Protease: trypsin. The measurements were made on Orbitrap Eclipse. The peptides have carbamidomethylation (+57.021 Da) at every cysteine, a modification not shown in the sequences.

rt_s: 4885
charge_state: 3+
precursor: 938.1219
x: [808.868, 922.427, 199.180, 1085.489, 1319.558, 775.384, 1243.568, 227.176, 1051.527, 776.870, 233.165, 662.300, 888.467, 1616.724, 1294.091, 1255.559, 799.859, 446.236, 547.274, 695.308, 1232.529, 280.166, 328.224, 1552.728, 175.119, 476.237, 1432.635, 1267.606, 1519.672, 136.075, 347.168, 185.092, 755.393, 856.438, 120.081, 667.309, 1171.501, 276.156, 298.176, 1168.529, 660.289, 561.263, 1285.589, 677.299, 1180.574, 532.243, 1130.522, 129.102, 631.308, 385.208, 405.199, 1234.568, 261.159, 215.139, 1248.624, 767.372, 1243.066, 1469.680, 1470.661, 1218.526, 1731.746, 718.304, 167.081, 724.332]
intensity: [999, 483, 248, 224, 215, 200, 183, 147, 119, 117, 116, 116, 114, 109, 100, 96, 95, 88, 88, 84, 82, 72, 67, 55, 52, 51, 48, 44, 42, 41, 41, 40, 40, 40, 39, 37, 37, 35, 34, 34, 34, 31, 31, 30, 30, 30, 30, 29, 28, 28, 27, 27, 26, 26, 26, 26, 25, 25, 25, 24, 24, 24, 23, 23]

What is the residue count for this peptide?
Peptide length = 25 residues.

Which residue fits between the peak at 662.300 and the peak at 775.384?
Here the gap is 113.084, a match for leucine or isoleucine (L/I) with its residue mass of 113.084.

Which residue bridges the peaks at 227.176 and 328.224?
The two peaks differ by 101.048; this matches threonine (T), residue mass 101.048.

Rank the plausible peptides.
LITPEGTKEITCSDSEYILDAAEEK
Confidence in the match: high, 99%
Runners-up: nothing close

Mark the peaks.
m/z 129.102: y1-H2O
m/z 136.075: Imm-Y
m/z 199.180: a2
m/z 227.176: b2
m/z 276.156: y2
m/z 328.224: b3
m/z 405.199: y3
m/z 476.237: y4
m/z 547.274: y5
m/z 662.300: y6
m/z 775.384: y7
m/z 888.467: y8
m/z 1051.527: y9
m/z 1180.574: y10
m/z 1243.066: y22^2
m/z 1267.606: y11
Probable co-eluting peptide: FIPSLSM(+15.99)YPTYDVGDR, 2+, precursor 938.94. Ions: y1 175.119, b2 261.159, y3 347.168, y4 446.236, y5 561.263, y6 724.332, y8 922.427, y9 1085.489, y10 1232.529, y11 1319.558, y12 1432.635, y13 1519.672, y14 1616.724